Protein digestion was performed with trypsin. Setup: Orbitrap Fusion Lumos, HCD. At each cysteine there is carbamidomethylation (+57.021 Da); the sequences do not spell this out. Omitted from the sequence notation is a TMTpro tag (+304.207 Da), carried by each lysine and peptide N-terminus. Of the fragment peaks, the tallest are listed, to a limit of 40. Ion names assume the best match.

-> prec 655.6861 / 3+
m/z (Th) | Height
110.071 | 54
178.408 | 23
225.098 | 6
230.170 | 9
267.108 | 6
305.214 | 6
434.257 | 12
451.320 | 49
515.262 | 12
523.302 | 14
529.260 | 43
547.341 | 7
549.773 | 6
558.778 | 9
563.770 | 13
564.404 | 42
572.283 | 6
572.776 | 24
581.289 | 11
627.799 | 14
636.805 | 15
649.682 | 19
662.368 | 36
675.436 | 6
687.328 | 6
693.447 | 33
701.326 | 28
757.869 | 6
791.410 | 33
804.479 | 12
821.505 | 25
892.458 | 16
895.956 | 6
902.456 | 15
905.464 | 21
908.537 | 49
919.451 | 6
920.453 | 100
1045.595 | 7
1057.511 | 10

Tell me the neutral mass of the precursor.
The expression (m/z − 1.00728) × 3 evaluates to 1964.036 Da.

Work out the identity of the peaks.
451.320: y1; 564.404: y2; 693.447: y3; 821.505: y4; 908.537: y5; 1045.595: y6; 523.302: y6²⁺; 434.257: b1; 547.341: b2; 662.368: b3; 791.410: b4; 920.453: b5; 1057.511: b6; 529.260: b6²⁺; 572.776: b7²⁺; 636.805: b8²⁺; 701.326: b9²⁺; 757.869: b10²⁺; 675.436: y3-H2O; 804.479: y4-NH3; 563.770: b7-H2O²⁺; 627.799: b8-H2O²⁺; 892.458: a5; 649.682: parent-H2O³⁺; 225.098: int. HS; 267.108: int. EH; 110.071: imm H; 305.214: intact tag

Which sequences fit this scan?
ELDEEHSQELK, probability 99%

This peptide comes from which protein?
STE20-like serine/threonine-protein kinase (SLK, Q9H2G2), residues 1166 to 1176.

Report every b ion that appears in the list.
b1, b2, b3, b4, b5, b6, b7, b8, b9 and b10.

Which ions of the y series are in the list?
y1, y2, y3, y4, y5 and y6.

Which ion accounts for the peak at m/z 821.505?
For m/z 821.505, the assignment is y4: the last 4 residues (QELK), charge 1+.